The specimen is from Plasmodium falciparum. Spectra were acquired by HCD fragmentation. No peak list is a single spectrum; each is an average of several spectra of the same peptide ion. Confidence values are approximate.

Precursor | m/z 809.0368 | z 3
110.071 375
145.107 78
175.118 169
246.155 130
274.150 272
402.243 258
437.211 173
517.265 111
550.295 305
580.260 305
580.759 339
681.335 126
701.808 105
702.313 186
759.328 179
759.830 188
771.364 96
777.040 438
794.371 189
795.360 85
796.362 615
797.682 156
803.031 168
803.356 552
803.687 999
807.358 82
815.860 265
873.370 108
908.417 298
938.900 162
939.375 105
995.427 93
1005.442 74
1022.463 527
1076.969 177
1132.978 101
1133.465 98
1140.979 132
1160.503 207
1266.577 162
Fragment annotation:
175.118 y1 +R
402.243 y3 +NI
517.265 y4 +D
794.371 y6 +YN
908.417 y7 +N
1022.463 y8 +N
580.260 y9²⁺ +H
701.808 y11²⁺ +NE
274.150 b1 +(itraq4)-E
437.211 b2 +Y
550.295 b3 +L
681.335 b4 +M
796.362 b5 +D
1266.577 b9
702.313 b10²⁺ +H
759.328 b11²⁺ +N
1005.442 y8-NH3
807.358 b12-H2O²⁺
246.155 a1
803.031 prec-H2O³⁺
803.356 prec-NH3³⁺
110.071 H immonium
145.107 cleaved tag
580.759 y9²⁺ M+1
759.830 b11²⁺ M+1
795.360 y6 M+1
803.687 prec-NH3³⁺ M+1
Best match: (itraq4)-EYLMDINNEHNNYNDNIR (very high, 99%)
PTMs: an iTRAQ 4-plex tag on the N-terminus
Chemical formula: C99[13C]3H153N30[15N]O36S
Bond coverage: 13 of 17
Residues the ladder does not order: I6-N7, N8-E9, Y13-N14, N16-I17